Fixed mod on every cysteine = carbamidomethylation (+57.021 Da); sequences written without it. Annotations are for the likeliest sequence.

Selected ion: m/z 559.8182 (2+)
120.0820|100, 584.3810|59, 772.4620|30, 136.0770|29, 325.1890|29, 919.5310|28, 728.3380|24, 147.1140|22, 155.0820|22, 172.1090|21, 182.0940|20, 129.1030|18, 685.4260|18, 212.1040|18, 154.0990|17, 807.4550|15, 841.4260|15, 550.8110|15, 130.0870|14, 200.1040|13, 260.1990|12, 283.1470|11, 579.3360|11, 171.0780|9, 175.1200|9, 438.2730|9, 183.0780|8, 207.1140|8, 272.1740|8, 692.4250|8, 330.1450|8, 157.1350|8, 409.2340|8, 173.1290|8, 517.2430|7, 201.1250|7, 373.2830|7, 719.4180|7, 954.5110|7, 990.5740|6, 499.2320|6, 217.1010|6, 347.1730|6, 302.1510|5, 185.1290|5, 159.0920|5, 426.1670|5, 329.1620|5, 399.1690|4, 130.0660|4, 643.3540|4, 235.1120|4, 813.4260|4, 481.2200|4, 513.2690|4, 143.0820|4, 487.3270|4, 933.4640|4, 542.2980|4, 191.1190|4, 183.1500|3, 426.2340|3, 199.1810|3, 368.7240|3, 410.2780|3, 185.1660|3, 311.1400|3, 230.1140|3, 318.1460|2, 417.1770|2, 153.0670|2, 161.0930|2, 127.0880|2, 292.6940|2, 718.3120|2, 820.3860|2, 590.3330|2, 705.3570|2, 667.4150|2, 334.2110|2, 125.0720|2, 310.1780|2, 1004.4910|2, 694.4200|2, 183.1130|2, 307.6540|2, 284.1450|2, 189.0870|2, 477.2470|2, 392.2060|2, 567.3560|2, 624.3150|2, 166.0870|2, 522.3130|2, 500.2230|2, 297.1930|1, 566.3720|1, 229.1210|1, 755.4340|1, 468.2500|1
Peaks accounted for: 147.1140 (y1) | 260.1990 (y2) | 373.2830 (y3) | 487.3270 (y4) | 584.3810 (y5) | 292.6940 (y5²⁺) | 685.4260 (y6) | 772.4620 (y7) | 919.5310 (y8) | 990.5740 (y9) | 200.1040 (b2) | 347.1730 (b3) | 129.1030 (y1-H2O) | 130.0870 (y1-NH3) | 567.3560 (y5-NH3) | 667.4150 (y6-H2O) | 334.2110 (y6-H2O²⁺) | 755.4340 (y7-NH3) | 182.0940 (b2-H2O) | 183.0780 (b2-NH3) | 329.1620 (b3-H2O) | 330.1450 (b3-NH3) | 417.1770 (b4-NH3) | 517.2430 (b5-H2O) | 728.3380 (b7-H2O) | 841.4260 (b8-H2O) | 954.5110 (b9-H2O) | 172.1090 (a2) | 550.8110 (p-H2O²⁺) | 161.0930 (internal ST-CO) | 171.0780 (internal ST-H2O) | 189.0870 (internal ST) | 212.1040 (internal PN) | 325.1890 (internal PNL) | 438.2730 (internal PNLL) | 120.0820 (F immonium)
Call: QAFSTPNLLK
ID confidence: 99%
Alternatives: none in contention
Modified residues: none
Calculated monoisotopic mass: 1117.6132 Da
Matched intensity: 63%

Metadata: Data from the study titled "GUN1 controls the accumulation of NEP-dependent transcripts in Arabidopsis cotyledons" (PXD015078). Taxonomy: Arabidopsis thaliana. Sample conditions: strain: Col-0; genotype: wild type; material: seedlings (cotyledons); treatment: lincomycin; time: 6 days after sowing; extract: soluble protein fraction. Digest: trypsin. What were the spectra measured on? Q Exactive.